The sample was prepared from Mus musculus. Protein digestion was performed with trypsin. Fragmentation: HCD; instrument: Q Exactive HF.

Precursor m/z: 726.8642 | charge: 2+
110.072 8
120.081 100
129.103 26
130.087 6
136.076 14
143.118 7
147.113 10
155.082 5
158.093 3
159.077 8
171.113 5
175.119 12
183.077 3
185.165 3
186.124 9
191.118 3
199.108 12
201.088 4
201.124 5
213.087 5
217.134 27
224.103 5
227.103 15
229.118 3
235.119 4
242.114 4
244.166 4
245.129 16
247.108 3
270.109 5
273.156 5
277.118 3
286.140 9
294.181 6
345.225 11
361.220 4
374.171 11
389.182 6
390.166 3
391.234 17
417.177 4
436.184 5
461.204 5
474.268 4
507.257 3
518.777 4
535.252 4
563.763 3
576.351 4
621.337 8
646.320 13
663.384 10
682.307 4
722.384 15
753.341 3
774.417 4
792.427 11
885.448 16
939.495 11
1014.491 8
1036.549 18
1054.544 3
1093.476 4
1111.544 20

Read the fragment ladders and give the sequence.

Given a precursor m/z of 726.8642 and a charge of 2+, the neutral mass equals 1451.714 Da.

From a start of water plus a proton (19.018), the y ions read from the C-terminal end:
y1 147.113: +128.095 = K
y2 294.181: +147.068 = F
y3 391.234: +97.053 = P
y5 576.351: +185.117 = possibly G + K (order not shown)
y6 663.384: +87.033 = S
y7 792.427: +129.043 = E
y8 939.495: +147.068 = F
y9 1036.549: +97.054 = P
Remaining mass between the last y ion and MH+: 416.17 = a stretch that the mass alone does not identify

b series read N-terminus first; origin at a proton (1.007):
b ion 270.109: +269.102 = a stretch that the mass alone does not identify
b ion 417.177: +147.068 = F

From these steps alone: <gap 269.102>FPFES<gap 185.117>PFK.

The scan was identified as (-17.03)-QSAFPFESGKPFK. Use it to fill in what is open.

- (-17.03)-QSA: calculated 269.101, observed 269.102
- GK: calculated 185.116, observed 185.117
Calculated mass 1451.709 Da; observed 1451.714 Da.

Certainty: high, 99%
What each peak is:
- immonium F, 120.08
- y1-H2O, 129.10
- y1-NH3, 130.09
- y1, 147.11
- a3, 242.11
- b3, 270.11
- internal-SGK, 273.16
- y2, 294.18
- internal-PFE, 374.17
- a4, 389.18
- y3, 391.23
- b4, 417.18
- internal-PFES, 461.20
- y9++, 518.78
- y5, 576.35
- internal-PFESGK, 646.32
- y6, 663.38
- y7-H2O, 774.42
- y7, 792.43
- y8, 939.50
- y9, 1036.55